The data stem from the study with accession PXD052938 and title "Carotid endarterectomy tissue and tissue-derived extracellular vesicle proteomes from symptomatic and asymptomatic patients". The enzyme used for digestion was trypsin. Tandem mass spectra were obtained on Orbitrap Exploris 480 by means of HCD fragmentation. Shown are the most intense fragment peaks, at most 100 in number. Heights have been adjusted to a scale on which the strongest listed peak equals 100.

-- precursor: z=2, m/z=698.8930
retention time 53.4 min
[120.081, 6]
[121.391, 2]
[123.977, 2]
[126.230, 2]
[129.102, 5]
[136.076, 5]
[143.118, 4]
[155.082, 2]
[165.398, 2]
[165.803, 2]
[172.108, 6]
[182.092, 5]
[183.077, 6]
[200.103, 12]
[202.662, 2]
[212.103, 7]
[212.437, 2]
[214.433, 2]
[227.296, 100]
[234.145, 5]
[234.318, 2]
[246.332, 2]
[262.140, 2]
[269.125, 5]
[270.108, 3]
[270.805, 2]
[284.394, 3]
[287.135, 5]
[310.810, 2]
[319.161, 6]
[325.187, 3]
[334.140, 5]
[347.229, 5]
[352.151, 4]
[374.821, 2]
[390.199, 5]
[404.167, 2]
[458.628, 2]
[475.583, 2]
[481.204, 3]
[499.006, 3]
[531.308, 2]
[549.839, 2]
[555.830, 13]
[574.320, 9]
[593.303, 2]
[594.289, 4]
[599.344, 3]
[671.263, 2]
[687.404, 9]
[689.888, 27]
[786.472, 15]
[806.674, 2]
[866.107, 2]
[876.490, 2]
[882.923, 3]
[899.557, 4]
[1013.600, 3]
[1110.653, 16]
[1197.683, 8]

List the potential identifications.
QASPNIVIALAGN[Deamidated]K (near certain)

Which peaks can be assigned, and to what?
129.10 y1-H2O, 172.11 a2, 182.09 b2-H2O, 183.08 b2-NH3, 200.10 b2, 212.10 int(PN), 262.14 y2, 269.13 b3-H2O, 270.11 b3-NH3, 287.14 b3, 319.16 y3, 325.19 int(PNI), 390.20 y4, 481.20 b5-NH3, 555.83 y11++, 574.32 y6, 593.30 b6-H2O, 594.29 b6-NH3, 599.34 y12++, 687.40 y7, 689.89 precursor-H2O++, 786.47 y8, 876.49 b9-H2O, 899.56 y9, 1013.60 y10, 1110.65 y11, 1197.68 y12